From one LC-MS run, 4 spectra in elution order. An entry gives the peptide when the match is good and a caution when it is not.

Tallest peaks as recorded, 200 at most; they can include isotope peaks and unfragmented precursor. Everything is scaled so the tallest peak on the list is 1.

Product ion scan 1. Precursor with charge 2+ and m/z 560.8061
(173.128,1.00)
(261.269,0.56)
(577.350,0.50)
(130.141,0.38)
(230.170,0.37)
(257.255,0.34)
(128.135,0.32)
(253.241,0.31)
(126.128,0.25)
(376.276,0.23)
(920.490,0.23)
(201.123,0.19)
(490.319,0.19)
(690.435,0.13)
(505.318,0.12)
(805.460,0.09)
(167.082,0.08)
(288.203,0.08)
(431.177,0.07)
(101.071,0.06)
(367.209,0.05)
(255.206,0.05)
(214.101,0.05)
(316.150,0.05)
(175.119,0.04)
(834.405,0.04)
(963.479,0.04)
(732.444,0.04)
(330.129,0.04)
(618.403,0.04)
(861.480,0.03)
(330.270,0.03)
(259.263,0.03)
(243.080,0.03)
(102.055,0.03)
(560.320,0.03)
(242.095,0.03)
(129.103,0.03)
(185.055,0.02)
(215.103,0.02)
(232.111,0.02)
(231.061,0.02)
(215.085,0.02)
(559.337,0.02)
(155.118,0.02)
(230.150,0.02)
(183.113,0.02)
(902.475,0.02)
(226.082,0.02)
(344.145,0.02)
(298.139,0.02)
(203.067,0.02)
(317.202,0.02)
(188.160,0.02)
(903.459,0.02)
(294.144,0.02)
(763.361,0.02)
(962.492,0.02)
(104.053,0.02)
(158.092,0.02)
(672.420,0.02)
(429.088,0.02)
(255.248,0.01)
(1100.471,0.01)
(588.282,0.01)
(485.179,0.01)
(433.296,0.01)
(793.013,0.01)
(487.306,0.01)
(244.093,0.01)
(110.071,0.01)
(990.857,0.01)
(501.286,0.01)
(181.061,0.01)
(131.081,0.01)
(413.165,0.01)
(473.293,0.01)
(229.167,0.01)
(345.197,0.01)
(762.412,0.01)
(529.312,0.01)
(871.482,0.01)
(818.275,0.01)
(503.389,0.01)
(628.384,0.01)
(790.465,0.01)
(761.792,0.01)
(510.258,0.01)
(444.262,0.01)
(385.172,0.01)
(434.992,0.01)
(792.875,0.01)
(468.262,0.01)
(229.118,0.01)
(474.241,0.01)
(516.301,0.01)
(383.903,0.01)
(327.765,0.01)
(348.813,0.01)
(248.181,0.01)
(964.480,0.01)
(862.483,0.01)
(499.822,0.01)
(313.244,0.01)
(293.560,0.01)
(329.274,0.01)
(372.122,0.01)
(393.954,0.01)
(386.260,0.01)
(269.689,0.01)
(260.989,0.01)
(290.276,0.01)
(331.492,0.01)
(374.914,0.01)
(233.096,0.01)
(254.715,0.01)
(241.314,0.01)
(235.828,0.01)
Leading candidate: TVDDLSNK[+229.1629], 0.99
Peak assignments: a2 = 173.128 | y3 = 577.350 | reporter ion = 130.141 | cleaved tag = 230.170 | reporter ion = 128.135 | reporter ion = 126.128 | y1 = 376.276 | y6 = 920.490 | b2 = 201.123 | y2 = 490.319 | y4 = 690.435 | y5 = 805.460 | b4 = 431.177 | b3 = 316.150 | internal VDD = 330.129 | internal VD = 215.103 | internal DD = 231.061 | y3-H2O = 559.337 | b2-H2O = 183.113 | y6-H2O = 902.475 | internal DDL = 344.145 | b3-H2O = 298.139 | internal DD-CO = 203.067 | y6-NH3 = 903.459 | y4-H2O = 672.420 | b4-H2O = 413.165 | y2-NH3 = 473.293 | internal DL = 229.118

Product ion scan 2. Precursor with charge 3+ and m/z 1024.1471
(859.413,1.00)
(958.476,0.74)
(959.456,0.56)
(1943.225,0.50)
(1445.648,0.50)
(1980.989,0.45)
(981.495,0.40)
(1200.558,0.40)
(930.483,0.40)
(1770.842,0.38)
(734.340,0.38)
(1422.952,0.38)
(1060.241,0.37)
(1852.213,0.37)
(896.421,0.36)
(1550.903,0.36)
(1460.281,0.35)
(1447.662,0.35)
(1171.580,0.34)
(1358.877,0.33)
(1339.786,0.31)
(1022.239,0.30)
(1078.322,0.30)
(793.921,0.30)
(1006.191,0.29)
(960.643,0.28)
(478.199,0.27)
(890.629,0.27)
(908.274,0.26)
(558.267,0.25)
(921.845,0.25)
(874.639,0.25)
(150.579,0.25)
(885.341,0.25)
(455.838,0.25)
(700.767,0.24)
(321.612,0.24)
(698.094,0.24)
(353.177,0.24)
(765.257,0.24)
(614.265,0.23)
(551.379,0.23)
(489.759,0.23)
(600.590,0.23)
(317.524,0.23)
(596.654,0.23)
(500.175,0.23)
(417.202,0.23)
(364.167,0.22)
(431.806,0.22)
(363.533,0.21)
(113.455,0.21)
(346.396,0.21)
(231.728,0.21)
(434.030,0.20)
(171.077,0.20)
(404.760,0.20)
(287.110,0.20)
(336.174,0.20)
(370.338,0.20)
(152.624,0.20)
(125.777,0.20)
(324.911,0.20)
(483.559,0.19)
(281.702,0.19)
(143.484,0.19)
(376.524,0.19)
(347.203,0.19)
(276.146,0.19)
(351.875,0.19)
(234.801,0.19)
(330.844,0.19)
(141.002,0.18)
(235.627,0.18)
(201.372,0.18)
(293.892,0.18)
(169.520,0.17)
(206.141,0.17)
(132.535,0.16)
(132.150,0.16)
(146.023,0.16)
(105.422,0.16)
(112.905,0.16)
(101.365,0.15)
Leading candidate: [+229.1629]-GQNGESGVP[+15.9949]GAP[+15.9949]GQQGSTGPSGPAGATGESGR, 0.35
Peak assignments: b7 = 859.413 | b8 = 958.476 | y11 = 959.456 | y17 = 1445.648 | y14 = 1200.558 | a8 = 930.483 | y8 = 734.340

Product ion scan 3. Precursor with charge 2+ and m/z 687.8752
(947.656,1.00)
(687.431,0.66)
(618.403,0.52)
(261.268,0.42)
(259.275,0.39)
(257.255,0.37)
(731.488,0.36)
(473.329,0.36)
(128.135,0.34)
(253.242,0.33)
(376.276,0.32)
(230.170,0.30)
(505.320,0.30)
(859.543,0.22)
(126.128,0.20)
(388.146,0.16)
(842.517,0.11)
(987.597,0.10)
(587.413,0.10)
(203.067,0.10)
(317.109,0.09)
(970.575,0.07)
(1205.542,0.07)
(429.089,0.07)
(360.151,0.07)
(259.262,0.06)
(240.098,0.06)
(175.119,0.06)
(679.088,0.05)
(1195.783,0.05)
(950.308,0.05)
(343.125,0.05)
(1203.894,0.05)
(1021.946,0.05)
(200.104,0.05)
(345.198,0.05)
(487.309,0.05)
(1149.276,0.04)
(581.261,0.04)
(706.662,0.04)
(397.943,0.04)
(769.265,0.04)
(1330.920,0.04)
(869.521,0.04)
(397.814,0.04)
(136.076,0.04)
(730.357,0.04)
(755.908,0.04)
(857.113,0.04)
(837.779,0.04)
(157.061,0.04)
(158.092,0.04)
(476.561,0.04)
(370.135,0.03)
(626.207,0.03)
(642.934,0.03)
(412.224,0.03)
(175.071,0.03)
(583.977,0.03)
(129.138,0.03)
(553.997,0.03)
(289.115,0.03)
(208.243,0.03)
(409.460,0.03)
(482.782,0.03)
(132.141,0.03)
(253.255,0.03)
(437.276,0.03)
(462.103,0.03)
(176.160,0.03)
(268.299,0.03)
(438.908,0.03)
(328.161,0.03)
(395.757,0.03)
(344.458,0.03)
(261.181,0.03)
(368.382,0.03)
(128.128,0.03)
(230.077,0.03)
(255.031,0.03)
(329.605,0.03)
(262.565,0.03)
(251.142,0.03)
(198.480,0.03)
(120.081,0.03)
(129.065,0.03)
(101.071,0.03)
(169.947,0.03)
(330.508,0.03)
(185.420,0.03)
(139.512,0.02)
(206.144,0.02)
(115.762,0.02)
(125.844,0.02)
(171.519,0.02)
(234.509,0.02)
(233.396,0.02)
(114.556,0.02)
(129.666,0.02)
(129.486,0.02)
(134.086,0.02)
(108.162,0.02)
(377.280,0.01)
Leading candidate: SDNAQQLLEK[+229.1629], 0.99
Peak assignments: y3 = 618.403 | y4 = 731.488 | reporter ion = 128.135 | y1 = 376.276 | cleaved tag = 230.170 | y2 = 505.320 | y5 = 859.543 | reporter ion = 126.128 | b4 = 388.146 | y5-NH3 = 842.517 | y6 = 987.597 | b2 = 203.067 | b3 = 317.109 | y6-NH3 = 970.575 | a4 = 360.151 | y2-H2O = 487.309 | b4-H2O = 370.135 | a2 = 175.071 | reporter ion = 129.138 | a3 = 289.115 | internal AQQ = 328.161 | reporter ion = 128.128 | Imm-Q = 101.071 | y1 iso1 = 377.280

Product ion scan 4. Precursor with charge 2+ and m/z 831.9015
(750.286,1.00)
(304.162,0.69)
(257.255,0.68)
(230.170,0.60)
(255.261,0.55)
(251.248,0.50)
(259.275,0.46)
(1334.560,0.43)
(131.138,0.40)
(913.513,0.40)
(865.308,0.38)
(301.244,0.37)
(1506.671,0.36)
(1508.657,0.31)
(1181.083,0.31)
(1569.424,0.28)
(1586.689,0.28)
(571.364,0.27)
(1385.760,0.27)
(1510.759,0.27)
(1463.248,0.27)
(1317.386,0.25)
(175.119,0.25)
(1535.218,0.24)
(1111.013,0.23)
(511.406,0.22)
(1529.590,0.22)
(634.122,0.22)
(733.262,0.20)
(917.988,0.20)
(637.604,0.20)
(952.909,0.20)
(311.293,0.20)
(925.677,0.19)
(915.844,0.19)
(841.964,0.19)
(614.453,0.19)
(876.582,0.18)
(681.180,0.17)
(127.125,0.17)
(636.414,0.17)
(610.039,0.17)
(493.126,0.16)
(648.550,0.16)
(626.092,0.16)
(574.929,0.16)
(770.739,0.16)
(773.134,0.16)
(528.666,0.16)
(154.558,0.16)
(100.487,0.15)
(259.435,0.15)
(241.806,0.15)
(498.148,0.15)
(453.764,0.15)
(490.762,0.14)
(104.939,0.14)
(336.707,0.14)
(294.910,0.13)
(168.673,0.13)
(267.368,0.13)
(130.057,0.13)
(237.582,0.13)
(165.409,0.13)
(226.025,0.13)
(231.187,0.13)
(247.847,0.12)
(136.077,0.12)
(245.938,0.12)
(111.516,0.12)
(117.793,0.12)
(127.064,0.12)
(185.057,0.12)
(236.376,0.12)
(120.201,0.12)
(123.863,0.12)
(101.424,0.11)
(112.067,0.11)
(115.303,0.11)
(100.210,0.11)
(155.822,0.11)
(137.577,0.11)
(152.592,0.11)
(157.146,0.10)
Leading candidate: [+229.1629]-VLENLN[+0.9840]C[+57.0215]GNDER, 0.99
Peak assignments: y6 = 750.286 | y2 = 304.162 | cleaved tag = 230.170 | y11 = 1334.560 | reporter ion = 131.138 | b6 = 913.513 | y7 = 865.308 | a1 = 301.244 | b3 = 571.364 | y1 = 175.119 | y6-NH3 = 733.262 | reporter ion = 127.125

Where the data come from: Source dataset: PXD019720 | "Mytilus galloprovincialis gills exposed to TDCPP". This sample is of Mytilus galloprovincialis origin. The sample: run type: fraction series; material: gills; mixed conditions: control, solvent control (acetone) and TDCPP 10 µg/L at 7 and 28 days; extract: high pH reversed-phase peptide fraction; fraction: fraction 1. Protease for the digest: trypsin. Acquired on LTQ Orbitrap Elite.